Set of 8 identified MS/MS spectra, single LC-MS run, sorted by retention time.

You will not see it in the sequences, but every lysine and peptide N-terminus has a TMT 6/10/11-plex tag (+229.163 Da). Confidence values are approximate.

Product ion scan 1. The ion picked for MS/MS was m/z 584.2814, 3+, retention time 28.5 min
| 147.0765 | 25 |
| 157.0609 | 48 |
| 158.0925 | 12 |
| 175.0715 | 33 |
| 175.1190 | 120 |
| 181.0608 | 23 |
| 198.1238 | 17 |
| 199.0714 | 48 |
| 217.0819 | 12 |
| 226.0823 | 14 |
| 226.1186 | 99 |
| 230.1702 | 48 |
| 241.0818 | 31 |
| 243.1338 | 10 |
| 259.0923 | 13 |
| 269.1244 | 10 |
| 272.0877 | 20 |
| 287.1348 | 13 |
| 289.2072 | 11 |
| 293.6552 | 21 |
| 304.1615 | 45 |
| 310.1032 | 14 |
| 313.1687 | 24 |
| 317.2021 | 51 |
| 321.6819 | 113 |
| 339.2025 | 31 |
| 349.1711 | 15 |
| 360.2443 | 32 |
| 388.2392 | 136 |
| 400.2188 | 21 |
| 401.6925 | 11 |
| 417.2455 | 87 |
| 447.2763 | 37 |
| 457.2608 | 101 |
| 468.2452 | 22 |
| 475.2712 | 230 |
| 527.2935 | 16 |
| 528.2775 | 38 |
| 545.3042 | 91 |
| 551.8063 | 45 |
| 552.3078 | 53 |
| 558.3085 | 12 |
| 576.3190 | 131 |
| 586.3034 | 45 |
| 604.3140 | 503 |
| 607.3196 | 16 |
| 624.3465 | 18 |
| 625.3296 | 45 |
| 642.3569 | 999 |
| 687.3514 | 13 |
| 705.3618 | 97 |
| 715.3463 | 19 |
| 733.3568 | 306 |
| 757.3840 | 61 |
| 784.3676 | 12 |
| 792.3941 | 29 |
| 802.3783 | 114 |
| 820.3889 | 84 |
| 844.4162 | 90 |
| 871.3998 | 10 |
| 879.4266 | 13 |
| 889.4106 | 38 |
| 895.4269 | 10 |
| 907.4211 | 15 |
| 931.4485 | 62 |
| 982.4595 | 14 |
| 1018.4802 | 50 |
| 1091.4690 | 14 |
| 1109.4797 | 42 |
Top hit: SASEESSSDPQLER [99%]
Monoisotopic mass: 1749.8220 Da; Bond coverage: 13 of 13; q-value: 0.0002
Labelled peaks:
internal SS-CO	147.0765
internal SS-H2O	157.0609
y1-NH3	158.0925
internal SS	175.0715
y1	175.1190
internal PQ-CO	198.1238
internal SE-H2O	199.0714
internal SE	217.0819
internal PQ	226.1186
tag ion	230.1702
internal EE-H2O	241.0818
internal LE	243.1338
internal EE	259.0923
y2-NH3	287.1348
a1	289.2072
y2	304.1615
y5-NH3++	313.1687
b1	317.2021
y5++	321.6819
internal PQL	339.2025
a2	360.2443
b2	388.2392
y3-NH3	400.2188
y3	417.2455
a3	447.2763
b3-H2O	457.2608
internal PQLE	468.2452
b3	475.2712
y4-H2O	527.2935
y4-NH3	528.2775
y4	545.3042
a4	576.3190
b4-H2O	586.3034
b4	604.3140
y5-H2O	624.3465
y5-NH3	625.3296
y5	642.3569
a5	705.3618
b5-H2O	715.3463
b5	733.3568
y6	757.3840
a6	792.3941
b6-H2O	802.3783
b6	820.3889
y7	844.4162
a7	879.4266
b7-H2O	889.4106
b7	907.4211
y8	931.4485
y9	1018.4802
b9-H2O	1091.4690
b9	1109.4797

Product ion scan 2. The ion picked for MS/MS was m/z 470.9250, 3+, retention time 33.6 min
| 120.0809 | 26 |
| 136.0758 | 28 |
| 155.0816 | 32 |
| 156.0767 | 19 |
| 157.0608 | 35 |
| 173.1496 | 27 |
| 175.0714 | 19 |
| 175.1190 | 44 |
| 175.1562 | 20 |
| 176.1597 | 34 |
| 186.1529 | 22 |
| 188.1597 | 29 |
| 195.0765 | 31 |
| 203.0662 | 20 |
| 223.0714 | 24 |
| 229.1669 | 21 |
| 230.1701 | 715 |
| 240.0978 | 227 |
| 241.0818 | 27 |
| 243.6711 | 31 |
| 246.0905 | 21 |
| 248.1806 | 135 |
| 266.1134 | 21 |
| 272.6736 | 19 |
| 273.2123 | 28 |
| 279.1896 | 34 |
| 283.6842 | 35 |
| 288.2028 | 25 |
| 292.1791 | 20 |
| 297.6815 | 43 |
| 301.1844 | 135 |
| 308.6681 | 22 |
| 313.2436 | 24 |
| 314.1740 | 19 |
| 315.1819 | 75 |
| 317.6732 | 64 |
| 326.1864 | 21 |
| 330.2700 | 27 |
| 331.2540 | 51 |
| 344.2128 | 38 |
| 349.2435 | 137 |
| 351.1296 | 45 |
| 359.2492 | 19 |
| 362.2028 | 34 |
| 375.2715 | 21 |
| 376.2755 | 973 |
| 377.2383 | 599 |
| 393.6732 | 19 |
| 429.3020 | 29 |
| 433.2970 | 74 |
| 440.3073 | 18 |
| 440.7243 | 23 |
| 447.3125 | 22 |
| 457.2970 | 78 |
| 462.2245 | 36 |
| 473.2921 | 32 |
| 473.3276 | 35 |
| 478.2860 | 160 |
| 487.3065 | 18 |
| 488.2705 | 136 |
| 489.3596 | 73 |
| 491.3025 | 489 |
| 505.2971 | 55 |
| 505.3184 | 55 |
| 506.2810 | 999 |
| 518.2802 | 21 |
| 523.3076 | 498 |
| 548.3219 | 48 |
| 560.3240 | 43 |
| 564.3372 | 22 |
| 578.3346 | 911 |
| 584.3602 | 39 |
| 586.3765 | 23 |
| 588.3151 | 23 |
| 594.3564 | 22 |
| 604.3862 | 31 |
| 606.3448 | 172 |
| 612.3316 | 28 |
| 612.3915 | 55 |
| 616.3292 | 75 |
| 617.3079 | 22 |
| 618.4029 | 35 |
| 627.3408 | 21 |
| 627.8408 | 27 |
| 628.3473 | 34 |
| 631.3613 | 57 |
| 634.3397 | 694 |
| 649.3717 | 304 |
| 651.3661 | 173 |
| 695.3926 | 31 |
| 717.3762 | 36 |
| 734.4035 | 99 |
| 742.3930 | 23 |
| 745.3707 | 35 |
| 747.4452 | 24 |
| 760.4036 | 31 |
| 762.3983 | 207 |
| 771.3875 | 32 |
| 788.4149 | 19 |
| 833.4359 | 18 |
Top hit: FEQQASDK [99%]
Monoisotopic mass: 1409.7556 Da; Bond coverage: 7 of 7; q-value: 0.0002
Labelled peaks:
imm F	120.0809
internal SD-CO	175.0714
internal SD	203.0662
tag ion	230.1701
a1	349.2435
y1-NH3	359.2492
y1	376.2755
b1	377.2383
y2-H2O	473.2921
a2	478.2860
b2-H2O	488.2705
y2	491.3025
b2	506.2810
y3-H2O	560.3240
y3	578.3346
a3	606.3448
b3-H2O	616.3292
b3-NH3	617.3079
y4-H2O	631.3613
b3	634.3397
y4	649.3717
a4	734.4035
b4-NH3	745.3707
y5-NH3	760.4036
b4	762.3983
b5	833.4359

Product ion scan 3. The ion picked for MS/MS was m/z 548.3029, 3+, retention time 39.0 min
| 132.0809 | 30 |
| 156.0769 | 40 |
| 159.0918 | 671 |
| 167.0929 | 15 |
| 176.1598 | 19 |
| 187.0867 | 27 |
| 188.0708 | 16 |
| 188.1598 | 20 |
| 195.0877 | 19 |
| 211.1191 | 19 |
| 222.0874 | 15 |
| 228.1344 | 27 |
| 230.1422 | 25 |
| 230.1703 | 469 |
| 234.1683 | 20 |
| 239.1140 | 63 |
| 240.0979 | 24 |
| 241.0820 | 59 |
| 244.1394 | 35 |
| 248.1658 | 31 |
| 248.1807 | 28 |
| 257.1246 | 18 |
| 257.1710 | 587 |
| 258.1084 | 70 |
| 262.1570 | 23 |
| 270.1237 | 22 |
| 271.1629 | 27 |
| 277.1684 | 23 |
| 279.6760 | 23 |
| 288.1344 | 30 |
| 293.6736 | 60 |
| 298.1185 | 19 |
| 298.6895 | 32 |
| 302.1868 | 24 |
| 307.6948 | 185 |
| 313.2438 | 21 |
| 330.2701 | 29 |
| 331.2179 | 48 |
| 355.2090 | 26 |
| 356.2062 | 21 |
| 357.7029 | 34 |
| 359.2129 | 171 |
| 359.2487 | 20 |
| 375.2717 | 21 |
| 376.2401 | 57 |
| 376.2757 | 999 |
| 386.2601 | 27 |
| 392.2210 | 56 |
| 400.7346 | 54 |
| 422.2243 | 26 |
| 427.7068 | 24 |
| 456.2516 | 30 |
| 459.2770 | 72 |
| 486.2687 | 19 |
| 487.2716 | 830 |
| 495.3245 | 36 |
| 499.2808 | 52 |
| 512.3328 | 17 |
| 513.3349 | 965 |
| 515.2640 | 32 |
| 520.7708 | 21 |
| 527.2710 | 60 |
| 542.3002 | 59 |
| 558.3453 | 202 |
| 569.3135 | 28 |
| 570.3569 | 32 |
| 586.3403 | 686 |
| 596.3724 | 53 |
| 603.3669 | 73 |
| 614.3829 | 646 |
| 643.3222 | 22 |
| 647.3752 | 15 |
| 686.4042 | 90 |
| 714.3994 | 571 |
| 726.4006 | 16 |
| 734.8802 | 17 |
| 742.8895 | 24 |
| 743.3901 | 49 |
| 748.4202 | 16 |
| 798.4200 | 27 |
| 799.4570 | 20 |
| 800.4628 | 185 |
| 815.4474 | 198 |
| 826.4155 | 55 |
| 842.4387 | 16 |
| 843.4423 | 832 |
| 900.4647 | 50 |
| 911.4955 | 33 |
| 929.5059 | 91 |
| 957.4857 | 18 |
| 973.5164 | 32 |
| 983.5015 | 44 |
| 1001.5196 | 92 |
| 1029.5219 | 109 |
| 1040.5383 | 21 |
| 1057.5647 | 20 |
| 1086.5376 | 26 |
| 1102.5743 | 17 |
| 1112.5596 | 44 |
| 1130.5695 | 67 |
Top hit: EQVQEWTHK [99%]
Monoisotopic mass: 1641.8881 Da; Bond coverage: 8 of 8; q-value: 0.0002
Labelled peaks:
imm W	159.0918
internal TH-CO	211.1191
internal QV	228.1344
tag ion	230.1703
internal TH	239.1140
internal QE-H2O	240.0979
y2++	257.1710
internal QE	258.1084
internal WT-H2O	270.1237
internal WT	288.1344
y3-H2O++	298.6895
y3++	307.6948
a1	331.2179
b1	359.2129
y1-NH3	359.2487
y1	376.2757
y4-NH3++	392.2210
y4++	400.7346
y5-H2O++	456.2516
a2	459.2770
b2	487.2716
y2-H2O	495.3245
y2	513.3349
y6-NH3++	520.7708
precursor-H2O+++	542.3002
a3	558.3453
b3-NH3	569.3135
b3	586.3403
y3-H2O	596.3724
y3	614.3829
a4	686.4042
b4	714.3994
y4	800.4628
a5	815.4474
b5-NH3	826.4155
b5	843.4423
y5-H2O	911.4955
y5	929.5059
a6	1001.5196
b6	1029.5219
y6-NH3	1040.5383
y6	1057.5647
a7	1102.5743
b7-H2O	1112.5596
b7	1130.5695

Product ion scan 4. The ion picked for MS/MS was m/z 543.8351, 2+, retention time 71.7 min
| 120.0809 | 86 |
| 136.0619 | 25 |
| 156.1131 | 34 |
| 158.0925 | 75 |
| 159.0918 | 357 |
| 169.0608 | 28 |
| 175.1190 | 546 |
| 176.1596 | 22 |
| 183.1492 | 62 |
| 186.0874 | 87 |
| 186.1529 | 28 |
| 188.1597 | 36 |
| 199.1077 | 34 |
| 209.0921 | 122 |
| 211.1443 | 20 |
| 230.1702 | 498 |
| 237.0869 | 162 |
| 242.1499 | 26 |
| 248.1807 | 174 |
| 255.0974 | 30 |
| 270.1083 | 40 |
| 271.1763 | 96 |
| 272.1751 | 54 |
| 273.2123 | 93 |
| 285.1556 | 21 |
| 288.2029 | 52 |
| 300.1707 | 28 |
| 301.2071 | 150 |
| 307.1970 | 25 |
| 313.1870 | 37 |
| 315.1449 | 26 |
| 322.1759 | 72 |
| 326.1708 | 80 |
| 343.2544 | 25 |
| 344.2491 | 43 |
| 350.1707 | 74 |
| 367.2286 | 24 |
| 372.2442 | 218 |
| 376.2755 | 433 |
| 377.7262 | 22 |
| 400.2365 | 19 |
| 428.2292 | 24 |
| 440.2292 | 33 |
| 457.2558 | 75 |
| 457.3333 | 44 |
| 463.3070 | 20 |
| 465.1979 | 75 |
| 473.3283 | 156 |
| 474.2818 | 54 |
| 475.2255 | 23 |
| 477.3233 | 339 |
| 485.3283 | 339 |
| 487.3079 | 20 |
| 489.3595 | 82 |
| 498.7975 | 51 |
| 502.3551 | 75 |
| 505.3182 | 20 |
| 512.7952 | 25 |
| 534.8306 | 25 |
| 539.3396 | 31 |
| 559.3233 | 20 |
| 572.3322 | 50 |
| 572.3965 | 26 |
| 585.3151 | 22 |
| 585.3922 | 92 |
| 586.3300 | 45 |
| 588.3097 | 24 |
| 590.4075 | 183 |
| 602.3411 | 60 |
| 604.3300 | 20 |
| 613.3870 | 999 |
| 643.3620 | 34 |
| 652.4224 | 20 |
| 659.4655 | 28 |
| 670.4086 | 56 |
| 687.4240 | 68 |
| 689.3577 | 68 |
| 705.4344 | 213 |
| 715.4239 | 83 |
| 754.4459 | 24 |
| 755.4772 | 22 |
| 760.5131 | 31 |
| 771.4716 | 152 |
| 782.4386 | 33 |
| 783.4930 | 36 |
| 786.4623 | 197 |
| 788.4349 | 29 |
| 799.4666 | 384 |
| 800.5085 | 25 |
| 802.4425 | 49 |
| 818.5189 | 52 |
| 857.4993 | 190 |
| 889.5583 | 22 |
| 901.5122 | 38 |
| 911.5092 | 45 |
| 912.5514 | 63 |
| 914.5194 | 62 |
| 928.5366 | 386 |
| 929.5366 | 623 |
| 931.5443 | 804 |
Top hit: AALQWIR [99%]
Monoisotopic mass: 1085.6549 Da; Bond coverage: 6 of 6; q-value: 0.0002
Labelled peaks:
y1-NH3	158.0925
imm W	159.0918
y1	175.1190
tag ion	230.1702
y2-NH3	271.1763
a1	273.2123
y2	288.2029
b1	301.2071
internal ALQ	313.1870
a2	344.2491
b2	372.2442
internal LQW	428.2292
y3-NH3	457.2558
a3	457.3333
y3	474.2818
b3	485.3283
precursor-H2O++	534.8306
y4-NH3	585.3151
a4	585.3922
y4	602.3411
b4	613.3870
y5	715.4239
a5	771.4716
b5-NH3	782.4386
y6	786.4623
b5	799.4666
b6	912.5514

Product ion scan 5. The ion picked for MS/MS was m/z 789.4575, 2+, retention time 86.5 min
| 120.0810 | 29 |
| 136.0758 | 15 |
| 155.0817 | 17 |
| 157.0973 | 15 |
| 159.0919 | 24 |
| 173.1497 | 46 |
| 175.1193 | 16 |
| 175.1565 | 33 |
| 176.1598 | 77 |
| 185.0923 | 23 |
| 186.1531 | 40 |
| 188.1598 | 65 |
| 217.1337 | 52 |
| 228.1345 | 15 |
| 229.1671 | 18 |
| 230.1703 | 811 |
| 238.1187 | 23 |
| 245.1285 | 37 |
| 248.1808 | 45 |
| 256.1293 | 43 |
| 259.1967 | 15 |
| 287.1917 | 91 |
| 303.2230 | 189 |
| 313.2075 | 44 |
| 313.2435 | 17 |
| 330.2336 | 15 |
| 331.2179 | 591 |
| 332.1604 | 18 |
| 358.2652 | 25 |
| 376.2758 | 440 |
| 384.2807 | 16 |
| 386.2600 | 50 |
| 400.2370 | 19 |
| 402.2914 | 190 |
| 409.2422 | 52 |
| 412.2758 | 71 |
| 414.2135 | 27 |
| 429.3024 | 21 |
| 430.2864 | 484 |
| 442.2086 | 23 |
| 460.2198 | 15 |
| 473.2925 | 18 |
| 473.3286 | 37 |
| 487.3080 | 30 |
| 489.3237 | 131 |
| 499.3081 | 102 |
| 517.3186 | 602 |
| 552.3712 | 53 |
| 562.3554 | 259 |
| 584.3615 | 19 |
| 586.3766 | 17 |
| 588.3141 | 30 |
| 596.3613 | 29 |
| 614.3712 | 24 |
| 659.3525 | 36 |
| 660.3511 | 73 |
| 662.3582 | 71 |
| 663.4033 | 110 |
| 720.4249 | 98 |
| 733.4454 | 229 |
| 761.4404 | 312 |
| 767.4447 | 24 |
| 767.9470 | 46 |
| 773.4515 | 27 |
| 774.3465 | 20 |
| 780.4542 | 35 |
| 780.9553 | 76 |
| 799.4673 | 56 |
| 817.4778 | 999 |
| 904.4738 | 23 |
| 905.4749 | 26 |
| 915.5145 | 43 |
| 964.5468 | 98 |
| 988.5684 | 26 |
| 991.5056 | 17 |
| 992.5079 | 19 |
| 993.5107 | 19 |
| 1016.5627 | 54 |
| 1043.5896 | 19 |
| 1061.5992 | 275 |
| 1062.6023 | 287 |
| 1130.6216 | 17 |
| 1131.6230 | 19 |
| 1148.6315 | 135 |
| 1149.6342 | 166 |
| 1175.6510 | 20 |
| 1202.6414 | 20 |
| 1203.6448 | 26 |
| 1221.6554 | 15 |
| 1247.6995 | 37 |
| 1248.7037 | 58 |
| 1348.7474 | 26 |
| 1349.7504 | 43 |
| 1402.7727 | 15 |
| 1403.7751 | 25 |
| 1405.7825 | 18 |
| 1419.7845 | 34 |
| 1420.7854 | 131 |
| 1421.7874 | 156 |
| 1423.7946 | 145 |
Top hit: TVSPFPGTWK [99%]
Monoisotopic mass: 1576.9019 Da; Bond coverage: 9 of 9; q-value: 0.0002
Labelled peaks:
imm F	120.0810
internal PG	155.0817
internal SP-CO	157.0973
imm W	159.0919
internal SP	185.0923
internal PF-CO	217.1337
tag ion	230.1703
internal PGT-H2O	238.1187
internal PF	245.1285
internal PGT	256.1293
a1	303.2230
b1	331.2179
internal SPF	332.1604
y1-H2O	358.2652
y1	376.2758
y5-H2O++	400.2370
a2	402.2914
y5++	409.2422
b2-H2O	412.2758
b2	430.2864
internal PGTW	442.2086
a3	489.3237
b3-H2O	499.3081
b3	517.3186
y2	562.3554
a4	586.3766
b4-H2O	596.3613
b4	614.3712
y3	663.4033
y4	720.4249
a5	733.4454
b5	761.4404
precursor-H2O++	780.4542
y5-H2O	799.4673
y5	817.4778
b7	915.5145
y6	964.5468
a8	988.5684
b8	1016.5627
y7-H2O	1043.5896
y7	1061.5992
y7 iso1	1062.6023
y8-H2O	1130.6216
y8-H2O iso1	1131.6230
y8	1148.6315
y8 iso1	1149.6342
b9	1202.6414
b9 iso1	1203.6448
y9	1247.6995

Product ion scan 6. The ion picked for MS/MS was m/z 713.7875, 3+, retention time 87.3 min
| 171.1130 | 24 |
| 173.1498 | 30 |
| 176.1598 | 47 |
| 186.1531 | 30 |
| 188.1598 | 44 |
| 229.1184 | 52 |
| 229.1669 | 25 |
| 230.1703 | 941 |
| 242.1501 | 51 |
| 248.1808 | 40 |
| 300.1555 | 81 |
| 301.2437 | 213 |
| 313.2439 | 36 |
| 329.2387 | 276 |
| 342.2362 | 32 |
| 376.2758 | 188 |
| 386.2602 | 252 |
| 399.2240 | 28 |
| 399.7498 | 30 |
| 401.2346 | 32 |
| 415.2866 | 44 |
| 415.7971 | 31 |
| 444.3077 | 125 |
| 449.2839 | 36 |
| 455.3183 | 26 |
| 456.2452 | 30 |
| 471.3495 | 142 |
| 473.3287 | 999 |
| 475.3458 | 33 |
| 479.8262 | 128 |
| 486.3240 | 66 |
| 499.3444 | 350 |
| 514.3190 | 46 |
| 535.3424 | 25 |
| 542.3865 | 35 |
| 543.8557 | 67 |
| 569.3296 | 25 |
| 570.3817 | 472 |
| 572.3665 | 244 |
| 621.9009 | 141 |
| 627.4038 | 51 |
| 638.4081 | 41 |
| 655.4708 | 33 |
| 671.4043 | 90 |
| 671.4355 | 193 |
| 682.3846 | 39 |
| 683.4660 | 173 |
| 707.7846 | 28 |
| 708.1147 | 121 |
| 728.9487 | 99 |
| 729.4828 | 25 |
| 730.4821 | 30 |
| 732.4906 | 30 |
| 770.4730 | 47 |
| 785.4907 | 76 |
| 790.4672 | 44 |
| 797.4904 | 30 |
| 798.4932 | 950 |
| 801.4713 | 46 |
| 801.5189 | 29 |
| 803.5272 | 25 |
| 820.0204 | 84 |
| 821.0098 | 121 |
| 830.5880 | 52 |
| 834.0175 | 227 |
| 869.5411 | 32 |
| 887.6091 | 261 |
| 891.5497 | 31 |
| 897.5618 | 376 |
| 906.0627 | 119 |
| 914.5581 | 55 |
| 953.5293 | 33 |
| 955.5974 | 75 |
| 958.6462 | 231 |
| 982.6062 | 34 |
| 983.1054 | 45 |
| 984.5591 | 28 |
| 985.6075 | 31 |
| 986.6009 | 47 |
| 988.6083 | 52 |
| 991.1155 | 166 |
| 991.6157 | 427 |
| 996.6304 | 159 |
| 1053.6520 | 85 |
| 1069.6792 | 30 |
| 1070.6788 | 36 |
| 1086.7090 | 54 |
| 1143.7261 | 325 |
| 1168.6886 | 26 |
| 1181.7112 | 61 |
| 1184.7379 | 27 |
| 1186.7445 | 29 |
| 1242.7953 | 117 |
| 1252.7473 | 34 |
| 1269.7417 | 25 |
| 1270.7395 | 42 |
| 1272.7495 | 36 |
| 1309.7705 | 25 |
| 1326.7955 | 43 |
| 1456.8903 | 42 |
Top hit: VGIAIDVVGQAGKPK [99%]
Monoisotopic mass: 2138.3396 Da; Bond coverage: 14 of 14; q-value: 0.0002
Labelled peaks:
internal GI	171.1130
internal ID	229.1184
tag ion	230.1703
internal GIA	242.1501
internal AID	300.1555
a1	301.2437
b1	329.2387
y1	376.2758
b2	386.2602
internal AIDV	399.2240
internal GK	415.2866
y3++	415.7971
y4++	444.3077
y2-H2O	455.3183
a3	471.3495
y2	473.3287
y5++	479.8262
internal AGK	486.3240
b3	499.3444
y6-NH3++	535.3424
a4	542.3865
y6++	543.8557
b4	570.3817
y7++	572.3665
y8++	621.9009
a5	655.4708
y9++	671.4355
b5	683.4660
precursor-H2O+++	707.7846
precursor-NH3+++	708.1147
y10++	728.9487
y11++	785.4907
b6	798.4932
y12++	821.0098
y3	830.5880
b13++	834.0175
y4	887.6091
b7	897.5618
y14++	906.0627
y5	958.6462
b8	996.6304
b9	1053.6520
y6-NH3	1069.6792
y6-NH3 iso1	1070.6788
y6	1086.7090
y7	1143.7261
b10	1181.7112
y8	1242.7953
b11	1252.7473
b12	1309.7705
y10	1456.8903

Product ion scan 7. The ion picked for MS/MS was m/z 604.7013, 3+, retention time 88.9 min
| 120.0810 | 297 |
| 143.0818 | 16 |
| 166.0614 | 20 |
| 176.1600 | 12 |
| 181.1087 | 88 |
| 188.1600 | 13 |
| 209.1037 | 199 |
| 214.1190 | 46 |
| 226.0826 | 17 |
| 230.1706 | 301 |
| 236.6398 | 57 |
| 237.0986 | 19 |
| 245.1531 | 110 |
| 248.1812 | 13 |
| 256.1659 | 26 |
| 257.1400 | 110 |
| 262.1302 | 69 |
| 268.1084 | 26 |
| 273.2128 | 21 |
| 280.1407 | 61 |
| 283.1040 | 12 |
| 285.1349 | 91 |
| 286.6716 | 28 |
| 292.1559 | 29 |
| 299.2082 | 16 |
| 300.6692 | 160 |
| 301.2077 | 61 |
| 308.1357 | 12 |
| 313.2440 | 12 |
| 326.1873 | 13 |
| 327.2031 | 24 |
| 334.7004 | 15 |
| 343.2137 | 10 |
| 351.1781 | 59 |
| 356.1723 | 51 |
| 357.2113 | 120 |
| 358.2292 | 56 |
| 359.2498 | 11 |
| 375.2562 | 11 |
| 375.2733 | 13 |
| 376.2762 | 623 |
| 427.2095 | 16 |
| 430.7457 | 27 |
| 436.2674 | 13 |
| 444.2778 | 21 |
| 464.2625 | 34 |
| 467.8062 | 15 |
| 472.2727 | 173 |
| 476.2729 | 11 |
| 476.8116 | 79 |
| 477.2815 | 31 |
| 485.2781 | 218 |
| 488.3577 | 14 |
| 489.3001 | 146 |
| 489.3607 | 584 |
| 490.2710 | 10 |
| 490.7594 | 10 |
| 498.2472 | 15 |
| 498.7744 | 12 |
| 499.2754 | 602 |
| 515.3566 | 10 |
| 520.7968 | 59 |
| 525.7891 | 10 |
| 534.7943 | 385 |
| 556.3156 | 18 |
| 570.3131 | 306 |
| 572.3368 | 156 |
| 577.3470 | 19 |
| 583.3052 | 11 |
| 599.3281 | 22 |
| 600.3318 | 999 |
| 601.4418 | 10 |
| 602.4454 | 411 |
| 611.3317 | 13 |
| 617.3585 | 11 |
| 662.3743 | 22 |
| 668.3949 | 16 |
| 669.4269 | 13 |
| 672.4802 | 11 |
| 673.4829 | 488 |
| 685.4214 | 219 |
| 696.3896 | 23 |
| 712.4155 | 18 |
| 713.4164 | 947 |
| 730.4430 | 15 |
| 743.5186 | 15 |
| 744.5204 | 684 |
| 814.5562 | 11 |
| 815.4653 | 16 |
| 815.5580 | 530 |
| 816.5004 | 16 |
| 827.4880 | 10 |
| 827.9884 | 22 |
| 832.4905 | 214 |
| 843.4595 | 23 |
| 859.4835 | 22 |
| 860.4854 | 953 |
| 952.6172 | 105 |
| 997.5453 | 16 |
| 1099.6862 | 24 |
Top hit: AGNQLFHAAALLK [99%]
Monoisotopic mass: 1811.0823 Da; Bond coverage: 12 of 12; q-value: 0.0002
Labelled peaks:
imm F	120.0810
internal AA	143.0818
internal HA-CO	181.1087
internal HA	209.1037
internal AAA	214.1190
tag ion	230.1706
internal AAL	256.1659
internal FH-CO	257.1400
a1	273.2128
internal HAA	280.1407
internal FH	285.1349
b1	301.2077
internal AAAL	327.2031
internal HAAA	351.1781
internal FHA	356.1723
b2	358.2292
y1-NH3	359.2498
y1	376.2762
internal FHAA	427.2095
a3	444.2778
b3	472.2727
y7++	476.8116
y2	489.3607
b7-H2O++	490.2710
b7-NH3++	490.7594
b7++	499.2754
b8-H2O++	525.7891
b8++	534.7943
b9++	570.3131
a4	572.3368
b4-NH3	583.3052
b4	600.3318
y3	602.4454
b11++	662.3743
y4	673.4829
a5	685.4214
b5-NH3	696.3896
b5	713.4164
y5	744.5204
y6	815.5580
a6	832.4905
b6-NH3	843.4595
b6	860.4854
y7	952.6172
b7	997.5453
y8	1099.6862

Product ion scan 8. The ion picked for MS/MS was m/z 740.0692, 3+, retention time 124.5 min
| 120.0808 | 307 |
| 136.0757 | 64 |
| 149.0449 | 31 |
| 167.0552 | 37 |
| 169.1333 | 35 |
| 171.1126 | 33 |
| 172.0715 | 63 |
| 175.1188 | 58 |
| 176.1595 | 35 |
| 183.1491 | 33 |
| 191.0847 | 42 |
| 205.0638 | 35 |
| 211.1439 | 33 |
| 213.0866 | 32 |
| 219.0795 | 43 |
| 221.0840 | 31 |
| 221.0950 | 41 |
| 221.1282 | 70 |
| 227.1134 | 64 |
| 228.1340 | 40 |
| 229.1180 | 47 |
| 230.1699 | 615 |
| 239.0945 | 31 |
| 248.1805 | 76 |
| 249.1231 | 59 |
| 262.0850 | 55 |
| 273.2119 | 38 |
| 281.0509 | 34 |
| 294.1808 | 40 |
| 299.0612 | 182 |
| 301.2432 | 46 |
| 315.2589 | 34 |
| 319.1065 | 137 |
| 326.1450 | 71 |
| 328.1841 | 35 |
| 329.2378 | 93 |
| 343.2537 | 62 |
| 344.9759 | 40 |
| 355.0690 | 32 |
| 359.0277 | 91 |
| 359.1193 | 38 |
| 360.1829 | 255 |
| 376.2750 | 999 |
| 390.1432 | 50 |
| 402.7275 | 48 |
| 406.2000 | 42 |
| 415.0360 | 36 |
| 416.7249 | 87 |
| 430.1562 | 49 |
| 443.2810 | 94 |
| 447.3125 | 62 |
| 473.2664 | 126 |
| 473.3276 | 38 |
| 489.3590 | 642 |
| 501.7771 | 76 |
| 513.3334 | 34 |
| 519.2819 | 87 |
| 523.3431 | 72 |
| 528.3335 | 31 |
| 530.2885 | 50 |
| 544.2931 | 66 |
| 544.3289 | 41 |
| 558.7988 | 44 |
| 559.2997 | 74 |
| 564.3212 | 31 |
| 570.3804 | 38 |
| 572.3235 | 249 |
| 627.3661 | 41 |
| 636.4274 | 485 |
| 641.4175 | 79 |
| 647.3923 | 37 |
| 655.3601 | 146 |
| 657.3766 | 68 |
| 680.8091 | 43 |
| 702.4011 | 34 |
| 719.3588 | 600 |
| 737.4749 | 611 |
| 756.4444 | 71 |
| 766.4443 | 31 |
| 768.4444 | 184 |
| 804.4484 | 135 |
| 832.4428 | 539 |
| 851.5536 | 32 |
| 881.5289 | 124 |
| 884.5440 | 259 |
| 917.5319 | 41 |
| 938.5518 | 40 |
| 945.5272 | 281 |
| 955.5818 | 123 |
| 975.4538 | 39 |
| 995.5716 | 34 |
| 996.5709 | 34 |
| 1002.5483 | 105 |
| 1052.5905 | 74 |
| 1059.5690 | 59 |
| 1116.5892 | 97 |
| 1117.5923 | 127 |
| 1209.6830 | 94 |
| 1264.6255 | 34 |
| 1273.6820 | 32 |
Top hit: VNEM[+15.9949]IIGGGM[+15.9949]AFTFLK [99%]
Monoisotopic mass: 2217.1943 Da; Bond coverage: 15 of 15; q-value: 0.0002
Labelled peaks:
imm F	120.0808
internal IG	171.1126
internal GGG	172.0715
internal M[+15.9949]A-CO	191.0847
internal GM[+15.9949]	205.0638
internal M[+15.9949]A	219.0795
internal FT-CO	221.1282
internal IGG	228.1340
tag ion	230.1699
internal FT	249.1231
internal GGM[+15.9949]	262.0850
a1	301.2432
internal GGGM[+15.9949]	319.1065
b1	329.2378
y1	376.2750
b2	443.2810
y2	489.3590
a3	544.3289
b3	572.3235
y3	636.4274
b4-CH4SO	655.3601
b4	719.3588
y4	737.4749
b5-CH4SO	768.4444
a5	804.4484
b5	832.4428
b6-CH4SO	881.5289
y5	884.5440
a6	917.5319
y6-NH3	938.5518
b6	945.5272
y6	955.5818
b8-CH4SO	995.5716
b8-CH4SO iso1	996.5709
b7	1002.5483
b9-CH4SO	1052.5905
b8	1059.5690
b9	1116.5892
b9 iso1	1117.5923
y10-CH4SO	1209.6830
y10	1273.6820

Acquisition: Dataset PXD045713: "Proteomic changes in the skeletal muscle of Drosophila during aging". The biological material was derived from Drosophila melanogaster. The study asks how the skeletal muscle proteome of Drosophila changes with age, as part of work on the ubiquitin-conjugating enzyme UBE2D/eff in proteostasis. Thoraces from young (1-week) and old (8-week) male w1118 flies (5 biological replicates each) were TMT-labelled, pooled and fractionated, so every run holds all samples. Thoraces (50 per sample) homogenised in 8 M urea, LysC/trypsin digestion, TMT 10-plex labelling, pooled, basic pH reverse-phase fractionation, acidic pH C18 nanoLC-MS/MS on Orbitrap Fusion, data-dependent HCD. Recorded for this sample: run type: fraction series; strain: w1118; material: thorax (skeletal muscle), male; mixed conditions: age 1 week and 8 weeks; fraction: 12. Proteolytic enzyme: trypsin. Acquired on Orbitrap Fusion with HCD.